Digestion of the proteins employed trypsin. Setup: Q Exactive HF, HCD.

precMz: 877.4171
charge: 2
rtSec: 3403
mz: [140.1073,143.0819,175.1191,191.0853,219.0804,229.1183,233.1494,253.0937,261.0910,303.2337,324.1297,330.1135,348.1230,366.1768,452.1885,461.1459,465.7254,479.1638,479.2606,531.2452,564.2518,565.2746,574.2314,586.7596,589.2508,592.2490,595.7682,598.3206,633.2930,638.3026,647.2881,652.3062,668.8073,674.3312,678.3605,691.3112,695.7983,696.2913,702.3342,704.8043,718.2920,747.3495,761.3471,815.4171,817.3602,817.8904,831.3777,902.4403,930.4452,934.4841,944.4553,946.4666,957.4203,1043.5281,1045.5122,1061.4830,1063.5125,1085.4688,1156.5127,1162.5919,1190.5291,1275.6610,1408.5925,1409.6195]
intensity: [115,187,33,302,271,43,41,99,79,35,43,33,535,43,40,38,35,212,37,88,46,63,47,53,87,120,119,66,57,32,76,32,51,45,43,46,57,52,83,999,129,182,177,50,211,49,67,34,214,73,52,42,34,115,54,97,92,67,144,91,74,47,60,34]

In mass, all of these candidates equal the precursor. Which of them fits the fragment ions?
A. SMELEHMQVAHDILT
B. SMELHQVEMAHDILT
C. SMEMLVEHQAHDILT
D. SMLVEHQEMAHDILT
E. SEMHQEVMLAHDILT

Choice C (SMEMLVEHQAHDILT).

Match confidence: confident
Annotated peaks:
| m/z | ion |
|---|---|
| 191.0853 | a2 |
| 219.0804 | b2 |
| 229.1183 | int(VE) |
| 233.1494 | y2 |
| 253.0937 | int(HD) |
| 261.0910 | int(ME) |
| 324.1297 | int(AHD) |
| 330.1135 | b3-H2O |
| 348.1230 | b3 |
| 366.1768 | int(VEH) |
| 452.1885 | int(QAHD) |
| 461.1459 | b4-H2O |
| 479.1638 | b4 |
| 479.2606 | int(LVEH) |
| 564.2518 | a5 |
| 574.2314 | b5-H2O |
| 592.2490 | b5 |
| 598.3206 | y5 |
| 647.2881 | b11++ |
| 691.3112 | b6 |
| 695.7983 | b12-H2O++ |
| 696.2913 | b12-NH3++ |
| 704.8043 | b12++ |
| 761.3471 | b13++ |
| 817.8904 | b14++ |
| 934.4841 | y8 |
| 957.4203 | b8 |
| 1045.5122 | y9-H2O |
| 1063.5125 | y9 |
| 1085.4688 | b9 |
| 1156.5127 | b10 |
| 1162.5919 | y10 |
| 1275.6610 | y11 |
| 1408.5925 | b12 |